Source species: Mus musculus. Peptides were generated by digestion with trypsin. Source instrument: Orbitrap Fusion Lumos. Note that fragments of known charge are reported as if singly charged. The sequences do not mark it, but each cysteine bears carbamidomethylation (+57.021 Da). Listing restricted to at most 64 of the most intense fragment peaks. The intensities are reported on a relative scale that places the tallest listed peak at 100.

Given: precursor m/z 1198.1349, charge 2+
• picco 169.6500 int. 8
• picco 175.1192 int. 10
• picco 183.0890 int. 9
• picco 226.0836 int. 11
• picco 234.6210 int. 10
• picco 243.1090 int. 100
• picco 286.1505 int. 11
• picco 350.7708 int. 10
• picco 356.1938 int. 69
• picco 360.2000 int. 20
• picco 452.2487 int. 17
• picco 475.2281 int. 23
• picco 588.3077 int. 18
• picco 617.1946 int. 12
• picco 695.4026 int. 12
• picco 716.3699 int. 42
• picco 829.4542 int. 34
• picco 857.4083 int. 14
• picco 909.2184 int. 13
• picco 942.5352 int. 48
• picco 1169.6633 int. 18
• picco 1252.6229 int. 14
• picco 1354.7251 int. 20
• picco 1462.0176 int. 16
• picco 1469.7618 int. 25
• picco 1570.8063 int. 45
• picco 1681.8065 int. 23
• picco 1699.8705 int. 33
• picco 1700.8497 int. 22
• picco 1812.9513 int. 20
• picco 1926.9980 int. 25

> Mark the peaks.
175.1192: y1 | 360.2000: y3 | 475.2281: y4 | 588.3077: y5 | 716.3699: y6 | 829.4542: y7 | 942.5352: y8 | 1169.6633: y10 | 1354.7251: y12 | 1469.7618: y13 | 1570.8063: y14 | 1699.8705: y15 | 1812.9513: y16 | 1926.9980: y17 | 243.1090: b2 | 356.1938: b3 | 226.0836: b2-NH3 | 452.2487: b4-NH3

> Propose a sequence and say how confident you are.
NQILNLT(fo)TDNANILLQIDNAR [85%]; else NQILNLTT(fo)DNANILLQIDNAR [5%]

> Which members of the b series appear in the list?
b2 and b3.

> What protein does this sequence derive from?
Keratin, type I cytoskeletal 10 (KRT10, P13645, Homo sapiens), residues 208 to 228.

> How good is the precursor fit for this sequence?
Since the calculated m/z is 1198.1324, the error works out to +2.1 ppm.

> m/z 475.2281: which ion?
m/z 475.2281 is due to y4, that is, the last 4 residues (DNAR), charge 1+.